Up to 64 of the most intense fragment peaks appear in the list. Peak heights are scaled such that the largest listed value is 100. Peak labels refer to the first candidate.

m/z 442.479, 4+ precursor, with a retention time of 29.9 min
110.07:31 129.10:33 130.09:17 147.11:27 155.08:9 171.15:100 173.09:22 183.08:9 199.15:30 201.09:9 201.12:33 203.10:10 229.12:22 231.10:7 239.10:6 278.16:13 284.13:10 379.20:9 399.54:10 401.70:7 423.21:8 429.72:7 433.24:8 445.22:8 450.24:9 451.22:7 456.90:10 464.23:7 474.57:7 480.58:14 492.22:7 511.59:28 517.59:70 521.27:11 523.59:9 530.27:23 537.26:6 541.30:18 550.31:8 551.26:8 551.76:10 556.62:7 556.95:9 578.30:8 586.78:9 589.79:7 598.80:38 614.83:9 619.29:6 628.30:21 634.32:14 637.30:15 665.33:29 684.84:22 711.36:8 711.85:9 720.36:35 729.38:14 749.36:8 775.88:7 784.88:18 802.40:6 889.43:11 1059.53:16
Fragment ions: immonium H at 110.07, y1-H2O at 129.10, y1-NH3 at 130.09, y1 at 147.11, int. AT-H2O at 155.08, a2 at 171.15, int. AT at 173.09, int. EA-H2O at 183.08, b2 at 199.15, int. EA at 201.09, int. LS at 201.12, int. VE at 229.12, y2 at 278.16, y3 at 379.20, y11 3+ at 399.54, y7 2+ at 401.70, y12 3+ at 423.21, y8 2+ at 445.22, y4 at 450.24, y13 3+ at 456.90, y14 3+ at 480.58, y15 3+ at 523.59, y10 2+ at 530.27, y16 3+ at 556.62, y16 3+ M+1 at 556.95, y5 at 578.30, y11-H2O 2+ at 589.79, y11 2+ at 598.80, y12 2+ at 634.32, y6 at 665.33, y13 2+ at 684.84, y14-H2O 2+ at 711.36, y14-NH3 2+ at 711.85, y14 2+ at 720.36, y15-H2O 2+ at 775.88, y15 2+ at 784.88, y7 at 802.40, y8 at 889.43, y10 at 1059.53
Peptide matches:
* VVEATAHGLSHSQATMK, 99%
Molecular formula: C74H123N23O25S
Bonds covered: 15 of 16
From protein: Platelet-derived growth factor receptor beta (PDGFRB, P09619)
Protein's organism: Homo sapiens
Measured neutral mass: 1765.887 Da

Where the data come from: Sample from Homo sapiens. The spectra were recorded with HCD fragmentation.